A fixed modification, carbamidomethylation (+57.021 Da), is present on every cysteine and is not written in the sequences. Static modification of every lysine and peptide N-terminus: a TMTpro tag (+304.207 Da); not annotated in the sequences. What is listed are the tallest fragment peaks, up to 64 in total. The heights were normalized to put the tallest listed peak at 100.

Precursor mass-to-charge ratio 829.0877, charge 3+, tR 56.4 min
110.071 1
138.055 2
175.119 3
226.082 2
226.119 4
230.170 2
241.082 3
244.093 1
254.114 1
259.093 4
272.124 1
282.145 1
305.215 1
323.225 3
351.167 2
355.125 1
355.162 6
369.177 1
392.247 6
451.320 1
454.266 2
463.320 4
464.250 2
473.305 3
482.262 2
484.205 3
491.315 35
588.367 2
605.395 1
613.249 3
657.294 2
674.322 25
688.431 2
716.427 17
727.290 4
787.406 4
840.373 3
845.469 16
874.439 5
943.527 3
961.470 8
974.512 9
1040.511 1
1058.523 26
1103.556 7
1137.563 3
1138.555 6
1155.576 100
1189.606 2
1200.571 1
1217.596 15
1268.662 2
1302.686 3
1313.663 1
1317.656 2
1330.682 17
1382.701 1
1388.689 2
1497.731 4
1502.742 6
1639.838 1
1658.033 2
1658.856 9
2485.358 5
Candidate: SVPQEEENLPPSSLPSNNSR
Conf.: 99%
Mass error: -0.2 ppm
Bonds covered: 15 of 19
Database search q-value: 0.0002
From protein: Fragile X messenger ribonucleoprotein 1 (Fmr1, Q80WE1)
Protein's organism: Rattus norvegicus
Precursor neutral mass: 2484.241 Da
Annotated peaks:
* 175.12 = y1
* 226.08 = EN-H2O internal
* 226.12 = PQ internal
* 241.08 = EE-H2O internal
* 244.09 = EN internal
* 254.11 = PSS-H2O internal
* 259.09 = EE internal
* 272.12 = PSS internal
* 282.15 = PPS internal
* 305.22 = tag ion
* 355.16 = PQE internal
* 369.18 = PPSS internal
* 392.25 = b1
* 463.32 = a2
* 473.31 = b2-H2O
* 482.26 = PPSSL internal
* 484.21 = PQEE internal
* 491.32 = b2
* 588.37 = b3
* 613.25 = PQEEE internal
* 657.29 = y6-NH3
* 674.32 = y6
* 688.43 = a4
* 716.43 = b4
* 727.29 = PQEEEN internal
* 787.41 = y7
* 845.47 = b5
* 874.44 = y8
* 961.47 = y9
* 974.51 = b6
* 1040.51 = y10-H2O
* 1058.52 = y10
* 1103.56 = b7
* 1137.56 = y11-H2O
* 1138.56 = y11-NH3
* 1155.58 = y11
* 1189.61 = a8
* 1200.57 = b8-NH3
* 1217.60 = b8
* 1268.66 = y12
* 1302.69 = a9
* 1313.66 = b9-NH3
* 1330.68 = b9
* 1382.70 = y13

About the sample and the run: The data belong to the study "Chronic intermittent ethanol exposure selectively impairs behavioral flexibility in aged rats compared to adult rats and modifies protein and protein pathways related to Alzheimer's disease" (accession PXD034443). Species of origin: Rattus norvegicus. Sample conditions: material: hippocampus; time: young adult (8 weeks old at start); tmt mix: ethanol gavage and water gavage rats; fraction: 10. The enzyme used for digestion was trypsin. What were the spectra measured on? Q Exactive HF.